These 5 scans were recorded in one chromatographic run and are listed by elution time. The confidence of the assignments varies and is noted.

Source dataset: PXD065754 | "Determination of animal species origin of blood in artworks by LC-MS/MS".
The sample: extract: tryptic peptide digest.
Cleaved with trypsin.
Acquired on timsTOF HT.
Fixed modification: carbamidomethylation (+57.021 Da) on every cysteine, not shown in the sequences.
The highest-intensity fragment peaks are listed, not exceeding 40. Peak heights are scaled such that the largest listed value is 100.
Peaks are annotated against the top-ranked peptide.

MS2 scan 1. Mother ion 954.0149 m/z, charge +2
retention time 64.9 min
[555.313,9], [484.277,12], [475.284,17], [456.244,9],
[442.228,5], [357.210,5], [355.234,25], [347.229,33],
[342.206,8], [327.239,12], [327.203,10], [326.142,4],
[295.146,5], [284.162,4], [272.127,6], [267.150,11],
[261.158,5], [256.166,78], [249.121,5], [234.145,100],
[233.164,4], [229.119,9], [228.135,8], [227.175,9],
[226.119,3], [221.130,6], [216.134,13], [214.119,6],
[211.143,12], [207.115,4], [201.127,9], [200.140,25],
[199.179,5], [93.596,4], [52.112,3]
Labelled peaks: internal VN at 214.12 | y2-H2O at 216.13 | internal VE at 229.12 | y2 at 234.15 | b3 at 256.17 | a4 at 327.24 | y3 at 347.23 | b4 at 355.23 | y5 at 475.28 | b5 at 484.28 | b6 at 555.31
Sequences that fit:
1) AALVEAVNHIDDIAGALSK	very likely, 90%
PTMs: none
Matched intensity: 65%
Bond coverage: 7 of 18

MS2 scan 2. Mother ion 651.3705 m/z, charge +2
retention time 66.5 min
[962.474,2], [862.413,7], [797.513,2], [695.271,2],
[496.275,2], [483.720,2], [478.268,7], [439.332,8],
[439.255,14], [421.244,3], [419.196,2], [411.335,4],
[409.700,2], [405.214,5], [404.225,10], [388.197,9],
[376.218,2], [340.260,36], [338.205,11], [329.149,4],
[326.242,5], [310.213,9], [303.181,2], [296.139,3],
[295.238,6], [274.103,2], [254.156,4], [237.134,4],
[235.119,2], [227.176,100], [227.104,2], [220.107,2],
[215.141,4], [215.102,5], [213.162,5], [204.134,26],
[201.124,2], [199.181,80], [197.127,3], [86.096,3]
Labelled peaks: no ion series assigned
Sequences that fit: not identified

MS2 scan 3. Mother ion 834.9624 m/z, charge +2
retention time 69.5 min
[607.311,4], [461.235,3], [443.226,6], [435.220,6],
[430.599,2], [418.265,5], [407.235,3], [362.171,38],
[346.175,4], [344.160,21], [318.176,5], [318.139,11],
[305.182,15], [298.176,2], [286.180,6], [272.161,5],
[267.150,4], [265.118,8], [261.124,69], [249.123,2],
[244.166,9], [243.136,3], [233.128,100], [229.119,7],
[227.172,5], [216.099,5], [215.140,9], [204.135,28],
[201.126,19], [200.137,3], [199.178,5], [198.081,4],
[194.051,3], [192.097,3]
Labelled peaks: y2 at 204.14 | internal LT at 215.14 | a2 at 233.13 | b2 at 261.12 | internal YT at 265.12 | internal TVA at 272.16 | y3 at 305.18 | b3-H2O at 344.16 | b3 at 362.17 | y4 at 418.27 | internal YTVA at 435.22 | b4-H2O at 443.23 | b4 at 461.24
Sequences that fit:
1) PYTVALTSYALALTGK	likely, 65%

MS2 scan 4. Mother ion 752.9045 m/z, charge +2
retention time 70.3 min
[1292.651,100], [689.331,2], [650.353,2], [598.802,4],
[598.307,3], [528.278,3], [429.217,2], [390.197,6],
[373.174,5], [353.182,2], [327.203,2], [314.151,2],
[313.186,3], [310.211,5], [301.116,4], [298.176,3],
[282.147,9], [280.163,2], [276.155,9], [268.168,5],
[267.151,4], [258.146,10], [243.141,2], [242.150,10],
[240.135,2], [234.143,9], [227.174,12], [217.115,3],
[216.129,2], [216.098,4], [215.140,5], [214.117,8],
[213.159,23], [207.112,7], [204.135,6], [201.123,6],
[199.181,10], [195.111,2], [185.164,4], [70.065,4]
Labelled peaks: immonium P at 70.07 | a2 at 185.16 | internal PP at 195.11 | b2 at 213.16 | y2-H2O at 258.15 | y2 at 276.16 | b3 at 310.21 | y3-NH3 at 373.17 | y3 at 390.20 | internal PPSFV at 528.28 | y10(2+) at 598.31 | y5 at 650.35 | y11 at 1292.65
Sequences that fit:
1) VLPPSFVDIFNEK	likely, 70%

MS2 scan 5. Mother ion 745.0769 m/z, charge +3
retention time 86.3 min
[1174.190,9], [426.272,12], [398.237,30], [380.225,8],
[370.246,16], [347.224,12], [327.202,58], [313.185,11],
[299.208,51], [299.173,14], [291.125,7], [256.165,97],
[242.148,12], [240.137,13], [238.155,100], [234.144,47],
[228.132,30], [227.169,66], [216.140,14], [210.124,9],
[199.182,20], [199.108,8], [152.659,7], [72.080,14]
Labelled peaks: immonium V at 72.08 | y2 at 234.14 | b2-H2O at 238.16 | internal VAA at 242.15 | b2 at 256.17 | a3 at 299.21 | internal VAAA at 313.19 | b3 at 327.20 | y3 at 347.22 | a4 at 370.25 | b4-H2O at 380.23 | b4 at 398.24
Sequences that fit:
1) [Formyl]-KVAAALVEAVNHIDDIAGALSK	long shot, 20%
2) K[Formyl]VAAALVEAVNHIDDIAGALSK	long shot, 20%
The doubt is over which residue is modified.